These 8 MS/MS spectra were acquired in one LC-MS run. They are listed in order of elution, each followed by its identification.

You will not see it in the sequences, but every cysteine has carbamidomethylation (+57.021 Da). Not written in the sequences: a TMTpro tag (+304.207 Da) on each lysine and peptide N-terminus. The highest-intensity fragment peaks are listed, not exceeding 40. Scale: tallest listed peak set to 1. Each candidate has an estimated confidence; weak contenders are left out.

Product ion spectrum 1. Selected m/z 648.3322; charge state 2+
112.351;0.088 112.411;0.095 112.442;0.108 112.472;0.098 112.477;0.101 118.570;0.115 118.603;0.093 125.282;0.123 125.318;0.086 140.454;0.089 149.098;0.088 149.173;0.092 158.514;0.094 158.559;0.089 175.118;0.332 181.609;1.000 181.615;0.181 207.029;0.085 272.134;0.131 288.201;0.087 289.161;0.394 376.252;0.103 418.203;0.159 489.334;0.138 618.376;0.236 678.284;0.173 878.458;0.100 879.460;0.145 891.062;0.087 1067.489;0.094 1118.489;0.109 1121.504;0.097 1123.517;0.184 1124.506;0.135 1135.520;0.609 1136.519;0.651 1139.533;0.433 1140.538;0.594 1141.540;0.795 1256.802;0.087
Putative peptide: AIEMEENR (very strong, 99%)
Precursor error: -1.0 ppm | Share of listed intensity explained: 21% | Source protein: HAUS augmin-like complex subunit 6 (HAUS6, Q7Z4H7) | Location: 599-606 | Precursor neutral mass: 1294.650 Da | Order not shown by the fragments: M4-E5
Interpreted peaks: 175.118 y1, 272.134 y2-NH3, 289.161 y2, 376.252 b1, 418.203 y3, 489.334 b2, 618.376 b3, 678.284 y5, 878.458 b5

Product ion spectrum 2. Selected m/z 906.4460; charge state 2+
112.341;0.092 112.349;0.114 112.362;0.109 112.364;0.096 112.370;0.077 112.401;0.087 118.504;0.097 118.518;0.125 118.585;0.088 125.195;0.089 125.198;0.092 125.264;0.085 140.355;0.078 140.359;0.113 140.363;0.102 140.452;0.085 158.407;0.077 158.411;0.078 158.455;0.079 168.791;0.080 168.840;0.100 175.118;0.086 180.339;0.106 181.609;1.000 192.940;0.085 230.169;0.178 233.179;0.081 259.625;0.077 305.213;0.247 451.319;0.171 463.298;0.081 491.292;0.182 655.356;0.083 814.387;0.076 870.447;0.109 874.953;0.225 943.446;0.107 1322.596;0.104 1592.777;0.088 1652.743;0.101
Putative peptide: WYCQMCQK (strong, 90%)
Precursor error: -2.2 ppm | Share of listed intensity explained: 17% | Source protein: DNA/RNA-binding protein KIN17 (KIN, O60870) | Location: 26-33 | Precursor neutral mass: 1810.877 Da | Order not shown by the fragments: Y2-C3, M5-Q7
Interpreted peaks: 305.213 cleaved tag, 451.319 y1, 463.298 a1, 491.292 b1, 814.387 b3, 870.447 y4

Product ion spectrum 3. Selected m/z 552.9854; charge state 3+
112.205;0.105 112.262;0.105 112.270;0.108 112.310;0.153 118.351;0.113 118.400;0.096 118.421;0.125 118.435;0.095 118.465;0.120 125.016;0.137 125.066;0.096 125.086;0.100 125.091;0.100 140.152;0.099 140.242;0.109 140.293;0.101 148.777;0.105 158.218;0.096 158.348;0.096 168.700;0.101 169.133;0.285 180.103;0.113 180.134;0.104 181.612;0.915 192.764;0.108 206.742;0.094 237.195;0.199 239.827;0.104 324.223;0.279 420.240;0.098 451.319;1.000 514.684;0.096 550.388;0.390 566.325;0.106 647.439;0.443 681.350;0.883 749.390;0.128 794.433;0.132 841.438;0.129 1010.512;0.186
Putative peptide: GGFDLTDPVK (very strong, 99%)
Precursor error: -2.2 ppm | Share of listed intensity explained: 43% | Source protein: Centrosomal protein of 192 kDa (CEP192, Q8TEP8) | Location: 382-391 | Precursor neutral mass: 1655.934 Da | Order not shown by the fragments: G1-F3, T6-D7
Interpreted peaks: 324.223 y3^2, 451.319 y1, 550.388 y2, 566.325 b3, 647.439 y3, 681.350 b4, 794.433 b5, 1010.512 b7

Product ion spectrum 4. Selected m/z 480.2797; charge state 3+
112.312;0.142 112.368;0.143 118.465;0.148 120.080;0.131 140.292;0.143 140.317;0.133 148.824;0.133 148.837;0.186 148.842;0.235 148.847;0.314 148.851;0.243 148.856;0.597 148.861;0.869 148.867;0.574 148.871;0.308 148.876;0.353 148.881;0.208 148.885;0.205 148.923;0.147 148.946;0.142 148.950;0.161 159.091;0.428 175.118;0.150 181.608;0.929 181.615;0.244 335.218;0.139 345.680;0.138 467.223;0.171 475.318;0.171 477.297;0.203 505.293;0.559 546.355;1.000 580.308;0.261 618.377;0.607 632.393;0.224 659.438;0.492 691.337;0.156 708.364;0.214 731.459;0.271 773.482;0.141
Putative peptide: AELLQLYER (very strong, 99%)
Precursor error: +1.4 ppm | Share of listed intensity explained: 23% | Source protein: Telomerase-binding protein EST1A (SMG6, Q86US8) | Location: 617-625 | Precursor neutral mass: 1437.817 Da | Order not shown by the fragments: A1-E2, Y7-E8
Interpreted peaks: 175.118 y1, 345.680 y5-H2O^2, 467.223 y3, 477.297 a2, 505.293 b2, 580.308 y4, 618.377 b3, 691.337 y5-NH3, 708.364 y5, 731.459 b4

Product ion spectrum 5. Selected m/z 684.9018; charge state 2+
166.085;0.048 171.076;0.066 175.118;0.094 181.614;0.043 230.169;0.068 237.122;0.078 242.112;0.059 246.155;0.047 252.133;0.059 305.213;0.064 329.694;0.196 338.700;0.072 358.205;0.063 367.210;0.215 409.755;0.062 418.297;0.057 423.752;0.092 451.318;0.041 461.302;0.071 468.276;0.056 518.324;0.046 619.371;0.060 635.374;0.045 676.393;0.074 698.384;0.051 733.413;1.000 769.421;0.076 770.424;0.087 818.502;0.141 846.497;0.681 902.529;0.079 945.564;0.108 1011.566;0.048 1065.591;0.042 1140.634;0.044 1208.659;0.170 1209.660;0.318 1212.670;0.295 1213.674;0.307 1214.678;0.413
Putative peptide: YMVALQIAR (strong, 90%)
Precursor error: -2.1 ppm | Share of listed intensity explained: 8% | Source protein: Transcription elongation factor SPT6 (SUPT6H, Q7KZ85) | Location: 590-598 | Precursor neutral mass: 1367.789 Da | Order not shown by the fragments: M2-V3, L5-I7
Interpreted peaks: 175.118 y1, 246.155 y2, 305.213 cleaved tag, 468.276 b1, 676.393 precursor-NH3^2, 698.384 b3, 769.421 b4

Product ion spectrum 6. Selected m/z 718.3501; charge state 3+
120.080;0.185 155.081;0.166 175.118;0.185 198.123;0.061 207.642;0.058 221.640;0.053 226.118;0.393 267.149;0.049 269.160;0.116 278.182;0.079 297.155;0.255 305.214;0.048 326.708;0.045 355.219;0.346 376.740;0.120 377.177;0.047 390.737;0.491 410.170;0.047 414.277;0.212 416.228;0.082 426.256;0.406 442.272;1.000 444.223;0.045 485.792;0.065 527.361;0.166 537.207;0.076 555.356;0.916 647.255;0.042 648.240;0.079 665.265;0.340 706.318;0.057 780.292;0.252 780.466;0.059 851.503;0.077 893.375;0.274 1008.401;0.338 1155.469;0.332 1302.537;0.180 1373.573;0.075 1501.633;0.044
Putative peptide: HIPGAAFFDIDQCSDR (very strong, 99%)
Precursor error: -2.2 ppm | Share of listed intensity explained: 92% | Source protein: 3-mercaptopyruvate sulfurtransferase (MPST, P25325) | Location: 53-68 | Precursor neutral mass: 2152.028 Da | Order not shown by the fragments: S14-D15
Interpreted peaks: 120.080 Imm-F, 155.081 int PG, 175.118 y1, 221.640 b1^2, 226.118 int PGA, 278.182 b2^2, 297.155 int PGAA, 305.214 cleaved tag, 326.708 b3^2, 355.219 b4^2, 377.177 y3, 390.737 b5^2, 410.170 int FFD, 414.277 a1, 426.256 b6^2, 442.272 b1, 444.223 int PGAAF, 527.361 a2, 537.207 y4, 555.356 b2, 647.255 y5-H2O, 648.240 y5-NH3, 665.265 y5, 780.292 y6, 780.466 b5, 851.503 b6, 893.375 y7, 1008.401 y8, 1155.469 y9, 1302.537 y10, 1373.573 y11, 1501.633 y13

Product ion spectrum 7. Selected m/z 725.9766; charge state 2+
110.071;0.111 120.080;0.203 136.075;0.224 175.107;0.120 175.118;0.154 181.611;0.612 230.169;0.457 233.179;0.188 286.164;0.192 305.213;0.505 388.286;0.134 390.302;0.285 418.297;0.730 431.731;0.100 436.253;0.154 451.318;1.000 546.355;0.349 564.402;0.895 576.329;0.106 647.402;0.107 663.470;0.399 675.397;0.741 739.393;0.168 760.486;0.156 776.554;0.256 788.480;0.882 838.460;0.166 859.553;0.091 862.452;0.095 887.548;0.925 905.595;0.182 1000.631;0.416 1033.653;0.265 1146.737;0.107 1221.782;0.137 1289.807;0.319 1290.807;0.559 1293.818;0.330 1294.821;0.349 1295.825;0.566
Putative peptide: LQELVLK (very strong, 99%)
Precursor error: -2.0 ppm | Share of listed intensity explained: 60% | Source protein: E3 ubiquitin-protein ligase HECTD1 (HECTD1, Q9ULT8) | Location: 2388-2394 | Precursor neutral mass: 1449.939 Da | Order not shown by the fragments: none
Interpreted peaks: 305.213 cleaved tag, 390.302 a1, 418.297 b1, 451.318 y1, 546.355 b2, 564.402 y2, 647.402 a3, 663.470 y3, 675.397 b3, 760.486 a4, 776.554 y4, 788.480 b4, 859.553 a5, 887.548 b5, 905.595 y5, 1000.631 b6, 1033.653 y6

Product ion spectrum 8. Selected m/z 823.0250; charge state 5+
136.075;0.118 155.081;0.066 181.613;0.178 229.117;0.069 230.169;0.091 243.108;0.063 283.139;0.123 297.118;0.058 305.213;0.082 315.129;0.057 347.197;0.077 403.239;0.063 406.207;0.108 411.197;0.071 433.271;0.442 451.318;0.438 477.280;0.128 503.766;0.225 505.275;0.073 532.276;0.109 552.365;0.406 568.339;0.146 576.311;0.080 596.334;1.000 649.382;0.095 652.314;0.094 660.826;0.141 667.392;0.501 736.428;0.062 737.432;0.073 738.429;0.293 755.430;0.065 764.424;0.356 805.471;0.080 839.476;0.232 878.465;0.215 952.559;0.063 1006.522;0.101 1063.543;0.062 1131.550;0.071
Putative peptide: QYPANQGQEVEYFVAGTHPYPPGPGVALTADTK (strong, 90%)
Precursor error: -2.4 ppm | Share of listed intensity explained: 79% | Source protein: Pleiotropic regulator 1 (PLRG1, O43660) | Location: 81-113 | Precursor neutral mass: 4110.089 Da | Order not shown by the fragments: P3-A4, Q8-A27
Interpreted peaks: 136.075 Imm-Y, 155.081 int PG, 229.117 int EV, 243.108 int NQ, 283.139 int PAN, 297.118 int GQE-H2O, 305.213 cleaved tag, 315.129 int GQE, 406.207 int PPGPG, 411.197 int PANQ, 433.271 b1, 451.318 y1, 505.275 int PPGPGV, 552.365 y2, 568.339 a2, 596.334 b2, 649.382 y3-H2O, 667.392 y3, 736.428 a4, 738.429 y4, 755.430 y13-H2O^2, 764.424 b4, 839.476 y5, 878.465 b5, 952.559 y6, 1006.522 b6, 1063.543 b7

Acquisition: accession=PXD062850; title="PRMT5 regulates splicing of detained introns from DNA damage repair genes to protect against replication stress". The material is from Homo sapiens. The sample: material: Merkel cell carcinoma cells. The protein sample was treated with trypsin for digestion. The peptide ions were fragmented by HCD; the mass spectrometer was Orbitrap Eclipse.